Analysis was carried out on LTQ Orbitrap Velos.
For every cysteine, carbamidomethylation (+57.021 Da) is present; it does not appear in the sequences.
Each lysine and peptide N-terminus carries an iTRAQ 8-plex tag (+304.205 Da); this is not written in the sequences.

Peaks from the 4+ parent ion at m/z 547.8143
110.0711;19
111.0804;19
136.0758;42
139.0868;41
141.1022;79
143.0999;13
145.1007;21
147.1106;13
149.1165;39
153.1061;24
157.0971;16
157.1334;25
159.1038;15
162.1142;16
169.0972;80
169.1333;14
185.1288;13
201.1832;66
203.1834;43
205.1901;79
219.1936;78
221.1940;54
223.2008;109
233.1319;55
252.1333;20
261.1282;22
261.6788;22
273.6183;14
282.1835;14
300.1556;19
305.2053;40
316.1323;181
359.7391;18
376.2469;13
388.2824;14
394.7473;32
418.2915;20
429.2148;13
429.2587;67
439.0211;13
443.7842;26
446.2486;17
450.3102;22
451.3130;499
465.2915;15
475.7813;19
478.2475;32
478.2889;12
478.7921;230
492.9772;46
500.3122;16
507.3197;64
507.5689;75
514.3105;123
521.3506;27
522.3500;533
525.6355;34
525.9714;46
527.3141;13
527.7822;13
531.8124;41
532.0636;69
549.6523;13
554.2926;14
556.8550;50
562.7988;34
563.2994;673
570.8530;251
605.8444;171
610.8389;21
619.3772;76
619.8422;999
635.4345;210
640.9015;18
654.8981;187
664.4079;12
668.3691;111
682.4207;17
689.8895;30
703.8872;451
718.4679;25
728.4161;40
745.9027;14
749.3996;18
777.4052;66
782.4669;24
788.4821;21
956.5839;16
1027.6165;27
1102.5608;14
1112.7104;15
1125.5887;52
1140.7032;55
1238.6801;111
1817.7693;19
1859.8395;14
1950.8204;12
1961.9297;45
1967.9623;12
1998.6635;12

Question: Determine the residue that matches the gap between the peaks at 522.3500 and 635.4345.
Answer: The gap equals 113.0845 and corresponds to leucine or isoleucine (L/I), which has a residue mass of 113.0841.

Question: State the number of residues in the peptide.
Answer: Number of residues: 14.

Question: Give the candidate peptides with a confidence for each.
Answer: LVRDS[+79.9663]VALPAM[+15.9949]LAK (prob. 99%)

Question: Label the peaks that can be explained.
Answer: b8++ (619.8422) | b7++ (563.2994) | y2 (522.3500) | y1 (451.3130) | b10++ (703.8872) | b8-H3PO4++ (570.8530) | b6-H3PO4++ (478.7921) | y3 (635.4345) | b10-H3PO4++ (654.8981) | int PAM[+15.9949] (316.1323) | b7-H3PO4++ (514.3105) | b9++ (668.3691) | b8 (1238.6801) | int PA (169.0972) | int PA-CO (141.1022) | b9-H3PO4++ (619.3772) | precursor-CH4SO++++ M+1 (532.0636) | b5-H3PO4++ (429.2587) | b11++ (777.4052) | int M[+15.9949]L-CO (233.1319) | b8-H3PO4 (1140.7032) | b7 (1125.5887) | precursor-CH4SO++++ (531.8124) | b11-H3PO4++ (728.4161) | tag ion (305.2053) | b5++ (478.2475) | b4++ (394.7473) | b7-H3PO4 (1027.6165) | y6-CH4SO++ (443.7842) | int AL-CO (157.1334) | y4-CH4SO (718.4679) | y4 (782.4669) | y2++ (261.6788) | int M[+15.9949]L (261.1282) | b4 (788.4821) | b8-H2O++ (610.8389) | b1 (418.2915) | y6++ (475.7813) | y11-H2O++ (749.3996) | b6-H3PO4 (956.5839) | int ALP (282.1835) | b7-H2O++ (554.2926) | int LPAM[+15.9949] (429.2148) | b6++ (527.7822) | int AL (185.1288)